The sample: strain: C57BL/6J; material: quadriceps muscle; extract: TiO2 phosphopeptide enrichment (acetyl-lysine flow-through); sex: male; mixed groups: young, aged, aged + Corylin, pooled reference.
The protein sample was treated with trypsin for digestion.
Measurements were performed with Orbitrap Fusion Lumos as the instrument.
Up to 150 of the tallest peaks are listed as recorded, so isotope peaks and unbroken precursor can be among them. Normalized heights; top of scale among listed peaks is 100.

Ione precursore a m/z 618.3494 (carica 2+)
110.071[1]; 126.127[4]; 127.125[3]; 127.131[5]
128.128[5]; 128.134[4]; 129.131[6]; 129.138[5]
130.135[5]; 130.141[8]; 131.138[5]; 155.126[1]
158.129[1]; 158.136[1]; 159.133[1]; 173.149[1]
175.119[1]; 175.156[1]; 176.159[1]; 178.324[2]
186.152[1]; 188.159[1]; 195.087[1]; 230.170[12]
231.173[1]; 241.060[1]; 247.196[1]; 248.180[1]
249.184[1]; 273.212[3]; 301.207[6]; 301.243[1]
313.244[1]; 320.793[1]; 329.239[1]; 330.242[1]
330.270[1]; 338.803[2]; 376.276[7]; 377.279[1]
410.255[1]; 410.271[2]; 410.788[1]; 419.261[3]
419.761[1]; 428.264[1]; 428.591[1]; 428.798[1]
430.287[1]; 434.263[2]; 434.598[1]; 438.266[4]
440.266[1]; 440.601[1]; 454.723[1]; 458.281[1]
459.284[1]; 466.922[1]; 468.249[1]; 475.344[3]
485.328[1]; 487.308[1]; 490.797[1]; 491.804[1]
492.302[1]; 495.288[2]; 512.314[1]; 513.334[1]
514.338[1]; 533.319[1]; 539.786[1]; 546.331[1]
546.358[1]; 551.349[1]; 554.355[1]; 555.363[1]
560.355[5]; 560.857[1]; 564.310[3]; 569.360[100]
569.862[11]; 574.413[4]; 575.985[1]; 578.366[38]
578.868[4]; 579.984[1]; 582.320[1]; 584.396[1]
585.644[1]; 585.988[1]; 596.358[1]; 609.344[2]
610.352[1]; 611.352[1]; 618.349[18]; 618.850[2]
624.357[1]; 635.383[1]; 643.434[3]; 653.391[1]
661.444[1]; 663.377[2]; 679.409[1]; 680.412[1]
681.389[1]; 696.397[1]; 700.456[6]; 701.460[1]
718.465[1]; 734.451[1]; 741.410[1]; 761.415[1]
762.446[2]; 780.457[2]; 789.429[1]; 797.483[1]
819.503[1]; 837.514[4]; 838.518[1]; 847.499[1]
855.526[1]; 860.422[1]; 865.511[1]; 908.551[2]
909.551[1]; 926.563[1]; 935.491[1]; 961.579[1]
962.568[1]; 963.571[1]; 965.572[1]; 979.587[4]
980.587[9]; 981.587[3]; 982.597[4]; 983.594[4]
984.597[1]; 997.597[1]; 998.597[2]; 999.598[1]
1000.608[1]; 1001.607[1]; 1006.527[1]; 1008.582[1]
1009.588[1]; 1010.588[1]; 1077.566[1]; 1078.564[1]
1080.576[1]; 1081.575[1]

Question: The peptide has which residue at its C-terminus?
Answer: K, lysine.

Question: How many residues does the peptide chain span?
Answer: It contains 7 residues.

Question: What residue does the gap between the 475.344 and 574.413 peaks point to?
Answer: The gap comes to 99.069. The residue that fits is valine (V), residue mass 99.068.

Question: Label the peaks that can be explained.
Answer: 110.071 = imm(H), 126.127 = reporter, 127.125 = reporter, 127.131 = reporter, 128.128 = reporter, 128.134 = reporter, 129.131 = reporter, 129.138 = reporter, 130.135 = reporter, 130.141 = reporter, 131.138 = reporter, 195.087 = int(HG), 230.170 = tag ion, 231.173 = tag ion iso1, 273.212 = a1, 301.207 = b1, 376.276 = y1, 377.279 = y1 iso1, 410.271 = a2, 419.261 = y6-H3PO4++, 419.761 = y6-H3PO4++ iso1, 438.266 = b2, 468.249 = y6++, 475.344 = y2, 495.288 = b3, 564.310 = b4-H3PO4, 569.360 = p-H3PO4++, 569.862 = p-H3PO4++ iso1, 574.413 = y3, 609.344 = p-H2O++, 618.349 = p++, 618.850 = p++ iso1, 643.434 = y4-H3PO4, 663.377 = b5-H3PO4, 700.456 = y5-H3PO4, 701.460 = y5-H3PO4 iso1, 741.410 = y4, 762.446 = b6-H3PO4, 837.514 = y6-H3PO4, 838.518 = y6-H3PO4 iso1, 860.422 = b6, 935.491 = y6

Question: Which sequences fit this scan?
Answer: [+229.1629]-AHGS[+79.9663]VVK[+229.1629], 99%